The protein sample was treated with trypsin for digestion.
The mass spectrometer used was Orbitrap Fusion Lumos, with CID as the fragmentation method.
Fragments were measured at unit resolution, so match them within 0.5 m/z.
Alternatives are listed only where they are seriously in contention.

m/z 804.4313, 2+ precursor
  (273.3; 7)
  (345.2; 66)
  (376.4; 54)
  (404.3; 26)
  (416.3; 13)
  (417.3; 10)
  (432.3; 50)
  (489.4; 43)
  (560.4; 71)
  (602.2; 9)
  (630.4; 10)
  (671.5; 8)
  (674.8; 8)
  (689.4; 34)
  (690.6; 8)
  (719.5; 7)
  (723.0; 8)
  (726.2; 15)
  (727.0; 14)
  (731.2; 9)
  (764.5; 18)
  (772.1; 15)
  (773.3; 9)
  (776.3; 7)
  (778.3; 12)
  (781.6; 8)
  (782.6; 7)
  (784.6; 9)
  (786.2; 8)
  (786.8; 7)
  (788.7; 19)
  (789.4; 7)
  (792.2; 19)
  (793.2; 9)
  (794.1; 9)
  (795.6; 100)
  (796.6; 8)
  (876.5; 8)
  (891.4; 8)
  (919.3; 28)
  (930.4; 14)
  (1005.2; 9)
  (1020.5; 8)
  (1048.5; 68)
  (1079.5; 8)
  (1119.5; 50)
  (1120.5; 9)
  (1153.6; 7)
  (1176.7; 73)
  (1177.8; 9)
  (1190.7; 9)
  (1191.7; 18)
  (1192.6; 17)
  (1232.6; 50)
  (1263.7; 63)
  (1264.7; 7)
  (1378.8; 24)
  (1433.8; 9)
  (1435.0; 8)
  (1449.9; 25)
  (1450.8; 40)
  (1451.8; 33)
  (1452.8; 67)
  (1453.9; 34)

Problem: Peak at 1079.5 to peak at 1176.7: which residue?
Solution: Spacing 97.2 -> proline (P), residue mass 97.1.

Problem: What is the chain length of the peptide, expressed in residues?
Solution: Length: 10 residues.

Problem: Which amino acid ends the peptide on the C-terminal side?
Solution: Lysine, written K.

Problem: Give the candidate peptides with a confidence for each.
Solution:
1) [TMT6plex]-DSPC[Methylthio]QLEALK[TMT6plex] - firm

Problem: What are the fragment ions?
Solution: 345.2 b1, 376.4 y1, 404.3 a2, 432.3 b2, 489.4 y2, 560.4 y3, 671.5 y4-H2O, 689.4 y4, 690.6 y4 13C, 784.6 y5-H2O, 789.4 b5-NH3, 795.6 prec-H2O^2, 891.4 a6, 919.3 b6, 1020.5 a7, 1048.5 b7, 1079.5 y7, 1119.5 b8, 1120.5 b8 13C, 1176.7 y8, 1177.8 y8 13C, 1232.6 b9, 1263.7 y9, 1264.7 y9 13C

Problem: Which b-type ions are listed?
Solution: b1, b2, b6, b7, b8 and b9.

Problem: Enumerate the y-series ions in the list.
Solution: y1, y2, y3, y4, y7, y8 and y9.

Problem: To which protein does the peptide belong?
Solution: Ribonuclease inhibitor (RNH1, P13489), residues 196 to 205.

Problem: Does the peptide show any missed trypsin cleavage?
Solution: No, none.